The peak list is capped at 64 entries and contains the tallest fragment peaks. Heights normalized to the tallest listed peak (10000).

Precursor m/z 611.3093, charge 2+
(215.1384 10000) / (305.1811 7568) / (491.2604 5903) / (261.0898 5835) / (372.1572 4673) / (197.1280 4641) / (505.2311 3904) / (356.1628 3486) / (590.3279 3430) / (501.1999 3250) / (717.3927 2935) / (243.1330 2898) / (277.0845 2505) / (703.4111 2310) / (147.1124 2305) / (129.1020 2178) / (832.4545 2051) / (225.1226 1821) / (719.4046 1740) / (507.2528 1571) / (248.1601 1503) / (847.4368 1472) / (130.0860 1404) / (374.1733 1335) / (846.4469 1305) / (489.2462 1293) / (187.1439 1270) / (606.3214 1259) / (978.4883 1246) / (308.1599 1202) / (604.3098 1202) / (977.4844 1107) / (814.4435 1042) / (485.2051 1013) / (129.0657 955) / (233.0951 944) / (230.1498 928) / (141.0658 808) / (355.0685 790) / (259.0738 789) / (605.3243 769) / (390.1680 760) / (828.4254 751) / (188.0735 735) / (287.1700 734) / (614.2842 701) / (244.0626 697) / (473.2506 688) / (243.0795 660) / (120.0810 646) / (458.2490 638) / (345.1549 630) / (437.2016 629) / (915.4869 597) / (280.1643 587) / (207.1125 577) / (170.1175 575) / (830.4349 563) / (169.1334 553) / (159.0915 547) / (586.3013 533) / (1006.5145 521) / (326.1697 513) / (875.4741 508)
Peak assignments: 147.1124 y1, 248.1601 y2, 305.1811 y3, 491.2604 y4, 590.3279 y5, 703.4111 y6, 832.4545 y7, 243.1330 b2, 390.1680 b3, 129.1020 y1-H2O, 130.0860 y1-NH3, 230.1498 y2-H2O, 287.1700 y3-H2O, 473.2506 y4-H2O, 814.4435 y7-H2O, 915.4869 y8-CH4SO, 225.1226 b2-H2O, 326.1697 b3-CH4SO, 372.1572 b3-H2O, 501.1999 b4-H2O, 614.2842 b5-H2O, 215.1384 a2, 259.0738 int. M(+15.99)E-H2O, 277.0845 int. M(+15.99)E, 345.1549 int. WGT, 159.0915 immonium W
First choice: ELM(+15.99)ELVWGTK
Certainty: 99%
Chemical formula: C55H88N12O17S
Calculated monoisotopic mass: 1220.6111 Da
Precursor mass error: -5.8 ppm
Protein match: Ubiquitin carboxyl-terminal hydrolase MINDY-3 (MINDY3, Q9H8M7)
Position in protein: 7-16
Protein's organism: Homo sapiens
Measured neutral mass: 1220.604 Da
Residues the ladder does not order: E1-L2

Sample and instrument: The sample is from Homo sapiens. Enzymatic digestion was performed using trypsin. Spectra were acquired by HCD fragmentation.